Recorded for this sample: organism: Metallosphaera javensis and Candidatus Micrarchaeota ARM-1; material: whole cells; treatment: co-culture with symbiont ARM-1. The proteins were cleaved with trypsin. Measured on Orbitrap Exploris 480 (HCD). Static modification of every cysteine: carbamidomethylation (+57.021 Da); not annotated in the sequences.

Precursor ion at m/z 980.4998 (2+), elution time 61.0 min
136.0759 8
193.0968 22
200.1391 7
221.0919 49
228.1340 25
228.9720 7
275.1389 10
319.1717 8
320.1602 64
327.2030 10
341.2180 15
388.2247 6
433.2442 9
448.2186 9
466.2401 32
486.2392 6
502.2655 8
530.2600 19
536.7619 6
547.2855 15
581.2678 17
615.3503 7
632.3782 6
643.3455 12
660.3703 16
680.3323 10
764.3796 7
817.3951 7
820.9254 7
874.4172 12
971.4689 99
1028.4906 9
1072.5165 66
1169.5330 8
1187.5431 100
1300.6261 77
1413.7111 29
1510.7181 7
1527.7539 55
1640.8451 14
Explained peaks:
y3	319.1717
y4	466.2401
y5	581.2678
y6	680.3323
y7	817.3951
y8	874.4172
y9	971.4689
y9++	486.2392
y10	1072.5165
y10++	536.7619
y11	1187.5431
y12	1300.6261
y13	1413.7111
y14	1527.7539
y14++	764.3796
y15	1640.8451
y15++	820.9254
b2	221.0919
b3	320.1602
b4	433.2442
b5	547.2855
b6	660.3703
y11-H2O	1169.5330
y14-NH3	1510.7181
b5-NH3	530.2600
b6-NH3	643.3455
a2	193.0968
a6	632.3782
int(IN-CO)	200.1391
int(IN)	228.1340
int(VIN)	327.2030
int(INL)	341.2180
Y immonium	136.0759
Sequence: GYVINLIDTPGHVDFSGR
P(correct): 99%
Formula: C88H134N24O27
Precursor mass error: +0.0 ppm
Bond coverage: 14 of 17
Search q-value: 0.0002
Neutral mass: 1958.985 Da
Order not fixed by the main ion series: G1-Y2, S16-R18